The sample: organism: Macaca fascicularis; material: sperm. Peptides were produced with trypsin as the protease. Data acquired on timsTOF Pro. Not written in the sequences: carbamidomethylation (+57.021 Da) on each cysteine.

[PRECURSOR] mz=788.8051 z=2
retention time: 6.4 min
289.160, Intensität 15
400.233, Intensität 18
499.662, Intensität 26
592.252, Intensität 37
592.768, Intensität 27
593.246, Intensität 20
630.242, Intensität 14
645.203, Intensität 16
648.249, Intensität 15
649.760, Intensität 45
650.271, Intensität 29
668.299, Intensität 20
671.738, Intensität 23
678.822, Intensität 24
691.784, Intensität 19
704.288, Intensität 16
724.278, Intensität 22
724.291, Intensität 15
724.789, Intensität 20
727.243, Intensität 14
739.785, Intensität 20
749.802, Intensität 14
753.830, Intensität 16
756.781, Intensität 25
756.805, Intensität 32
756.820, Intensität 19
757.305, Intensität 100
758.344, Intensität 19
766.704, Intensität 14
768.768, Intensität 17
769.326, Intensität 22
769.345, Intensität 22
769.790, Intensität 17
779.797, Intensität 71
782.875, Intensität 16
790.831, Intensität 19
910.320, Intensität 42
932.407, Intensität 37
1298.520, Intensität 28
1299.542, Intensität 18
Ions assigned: 289.160 is y2+; 668.299 is y5+; 769.345 is y6+; 932.407 is y7+; 592.252 is y10++; 1298.520 is y11+; 649.760 is y11++; 645.203 is b6+; 756.805 is parent-CH4SO++; 779.797 is parent-H2O++
Potential peptides: {"M[Oxidation]MN[Deamidated]GGHYTYSENR": "weak", "MM[Oxidation]N[Deamidated]GGHYTYSENR": "weak"}
The fragments leave the site open.
Precursor neutral mass: 1575.596 Da